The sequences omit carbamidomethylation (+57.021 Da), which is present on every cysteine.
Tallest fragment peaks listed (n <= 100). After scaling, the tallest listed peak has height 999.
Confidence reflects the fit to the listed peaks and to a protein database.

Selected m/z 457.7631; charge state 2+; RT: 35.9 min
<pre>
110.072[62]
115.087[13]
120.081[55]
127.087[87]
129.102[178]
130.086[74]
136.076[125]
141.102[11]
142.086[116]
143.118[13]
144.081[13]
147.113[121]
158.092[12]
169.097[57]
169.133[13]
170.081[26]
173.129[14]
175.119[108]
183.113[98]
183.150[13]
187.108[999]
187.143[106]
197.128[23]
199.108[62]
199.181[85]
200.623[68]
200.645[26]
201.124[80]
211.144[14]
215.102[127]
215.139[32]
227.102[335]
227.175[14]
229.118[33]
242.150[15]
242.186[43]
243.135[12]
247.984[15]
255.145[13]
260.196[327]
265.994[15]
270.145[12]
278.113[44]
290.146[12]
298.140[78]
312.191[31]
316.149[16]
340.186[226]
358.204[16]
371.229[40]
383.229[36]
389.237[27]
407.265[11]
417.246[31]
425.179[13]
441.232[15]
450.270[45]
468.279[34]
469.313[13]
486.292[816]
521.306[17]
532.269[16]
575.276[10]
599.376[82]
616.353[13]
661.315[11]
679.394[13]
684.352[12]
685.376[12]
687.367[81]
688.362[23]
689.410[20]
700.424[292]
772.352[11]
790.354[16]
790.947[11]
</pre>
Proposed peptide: DVTLPELK
Confidence: 0.99
Competing matches: none found
Modified residues: none
Theoretical neutral mass: 913.5120 Da
Bond coverage: 6 of 7
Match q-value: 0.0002
Precursor neutral mass: 913.512 Da
Residues whose order the peaks leave open: D1-V2
Peak identities: [(147.113, "y1 +K"), (260.196, "y2 +L"), (389.237, "y3 +E"), (486.292, "y4 +P"), (599.376, "y5 +L"), (700.424, "y6 +T"), (215.102, "b2 +DV"), (316.149, "b3 +T"), (129.102, "y1-H2O"), (130.086, "y1-NH3"), (242.186, "y2-H2O"), (371.229, "y3-H2O"), (468.279, "y4-H2O"), (298.140, "b3-H2O"), (187.108, "a2"), (173.129, "int VT-CO"), (183.113, "int VT-H2O"), (183.150, "int LP-CO"), (187.143, "int TL-CO"), (197.128, "int TL-H2O"), (199.108, "int PE-CO"), (201.124, "int VT"), (211.144, "int LP"), (215.139, "int TL"), (227.102, "int PE"), (243.135, "int EL"), (312.191, "int TLP"), (340.186, "int LPE"), (441.232, "int TLPE")]

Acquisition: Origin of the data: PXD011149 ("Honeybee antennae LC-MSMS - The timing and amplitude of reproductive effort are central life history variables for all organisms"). Sample: Apis mellifera. The study asks why honey bees selected for royal jelly production raise far more queens, focusing on sensory differences in nurse bees. Antennal proteomes of nurse bees from unselected Italian bees and royal jelly bees (3 colonies each) were compared by label-free quantification. Proteolysis: trypsin. Spectra from Q Exactive.